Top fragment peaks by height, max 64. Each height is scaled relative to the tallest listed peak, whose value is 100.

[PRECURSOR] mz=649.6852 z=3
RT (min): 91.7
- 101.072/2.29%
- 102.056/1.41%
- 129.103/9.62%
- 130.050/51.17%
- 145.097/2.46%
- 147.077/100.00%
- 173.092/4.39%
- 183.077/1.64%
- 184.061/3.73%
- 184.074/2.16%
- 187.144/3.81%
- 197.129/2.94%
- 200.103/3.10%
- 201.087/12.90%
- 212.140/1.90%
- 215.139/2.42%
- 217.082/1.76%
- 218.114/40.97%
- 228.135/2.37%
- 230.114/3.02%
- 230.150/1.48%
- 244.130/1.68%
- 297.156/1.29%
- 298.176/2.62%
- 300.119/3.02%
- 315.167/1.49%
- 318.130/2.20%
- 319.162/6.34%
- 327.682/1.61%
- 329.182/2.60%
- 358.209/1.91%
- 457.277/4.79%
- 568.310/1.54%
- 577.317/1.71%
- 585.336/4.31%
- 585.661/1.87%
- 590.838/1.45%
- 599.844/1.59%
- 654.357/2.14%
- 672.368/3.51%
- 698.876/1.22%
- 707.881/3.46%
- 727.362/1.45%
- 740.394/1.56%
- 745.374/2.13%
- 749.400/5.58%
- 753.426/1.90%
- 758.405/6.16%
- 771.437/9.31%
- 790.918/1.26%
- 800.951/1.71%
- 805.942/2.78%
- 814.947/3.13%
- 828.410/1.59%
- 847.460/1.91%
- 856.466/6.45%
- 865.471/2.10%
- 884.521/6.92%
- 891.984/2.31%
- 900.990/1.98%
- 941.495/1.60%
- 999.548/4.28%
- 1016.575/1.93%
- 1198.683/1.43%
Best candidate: KTQVQSVIDKASETLTAQ (very strong)
Calculated monoisotopic mass: 1946.0320 Da
Error: +0.9 ppm
Explained intensity: 90%
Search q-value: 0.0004
Organism: Mus musculus
Neutral mass: 1946.034 Da
Order not fixed by the main ion series: K1-T2, K10-A11, S12-E13
Identified fragments: immonium Q 101.072 | immonium E 102.056 | y1-NH3 130.050 | internal TA-CO 145.097 | y1 147.077 | internal TA 173.092 | internal TL-CO 187.144 | internal TL-H2O 197.129 | y2-H2O 200.103 | y2-NH3 201.087 | b2-H2O 212.140 | internal TL 215.139 | internal SE 217.082 | y2 218.114 | internal QV 228.135 | internal TQ 230.114 | b2 230.150 | internal DK 244.130 | internal VQS-H2O 297.156 | internal SET-H2O 300.119 | internal VQS 315.167 | internal SET 318.130 | y3 319.162 | b6-H2O²⁺ 327.682 | internal TQV 329.182 | b3 358.209 | b4 457.277 | b5-NH3 568.310 | b5 585.336 | b11-H2O²⁺ 590.838 | b11²⁺ 599.844 | b6-H2O 654.357 | b6 672.368 | b13-H2O²⁺ 698.876 | b13²⁺ 707.881 | b14-H2O²⁺ 749.400 | b7-H2O 753.426 | b14²⁺ 758.405 | b7 771.437 | b15-H2O²⁺ 805.942 | b15²⁺ 814.947 | b16-H2O²⁺ 856.466 | b16²⁺ 865.471 | b8 884.521 | b17-H2O²⁺ 891.984 | b17²⁺ 900.990 | b9 999.548 | b11 1198.683

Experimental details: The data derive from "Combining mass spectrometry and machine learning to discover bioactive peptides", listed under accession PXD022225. Species sampled: Mus musculus. Which protease was used? None; the peptides were measured undigested. Fragmented by HCD.